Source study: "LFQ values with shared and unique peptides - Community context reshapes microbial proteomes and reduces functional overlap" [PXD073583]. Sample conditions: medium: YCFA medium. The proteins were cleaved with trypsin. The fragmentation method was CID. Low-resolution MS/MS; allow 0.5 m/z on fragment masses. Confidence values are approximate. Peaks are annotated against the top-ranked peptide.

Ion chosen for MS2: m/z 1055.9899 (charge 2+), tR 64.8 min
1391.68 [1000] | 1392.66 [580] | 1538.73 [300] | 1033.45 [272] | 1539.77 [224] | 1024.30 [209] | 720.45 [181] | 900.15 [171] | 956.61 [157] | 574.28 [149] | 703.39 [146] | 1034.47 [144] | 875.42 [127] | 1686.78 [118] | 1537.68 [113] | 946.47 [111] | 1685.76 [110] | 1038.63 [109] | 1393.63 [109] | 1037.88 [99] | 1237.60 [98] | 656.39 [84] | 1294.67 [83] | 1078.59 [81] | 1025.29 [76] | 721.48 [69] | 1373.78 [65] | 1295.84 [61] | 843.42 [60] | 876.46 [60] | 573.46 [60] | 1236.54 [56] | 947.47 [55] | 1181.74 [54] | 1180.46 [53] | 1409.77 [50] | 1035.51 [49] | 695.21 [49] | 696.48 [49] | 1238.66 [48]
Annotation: 574.28 [y6], 875.42 [y9], 946.47 [y10], 1033.45 [y11], 1180.46 [y12], 1237.60 [y13], 1294.67 [y14], 1391.68 [y15], 696.48 [y15^2], 1538.73 [y16], 1685.76 [y17], 843.42 [y17^2], 900.15 [y18^2], 956.61 [y19^2], 573.46 [b5], 720.45 [b6], 1078.59 [b10], 1236.54 [b12], 1537.68 [b15], 1373.78 [y15-18], 703.39 [y7 or b6-17], 721.48 [b6 13C], 876.46 [y9 13C], 947.47 [y10 13C], 1034.47 [y11 13C], 1238.66 [y13 13C], 1295.84 [y14 13C], 1392.66 [y15 13C], 1539.77 [y16 13C], 1686.78 [y17 13C]
Matches:
- AQIIM(+15.99)FPGGFSAGDEPDGSAK	high, 99%
Modified residues: oxidation on M5
Precursor error: -1.2 ppm
Share of listed intensity explained: 84%
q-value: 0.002
Precursor neutral mass: 2109.965 Da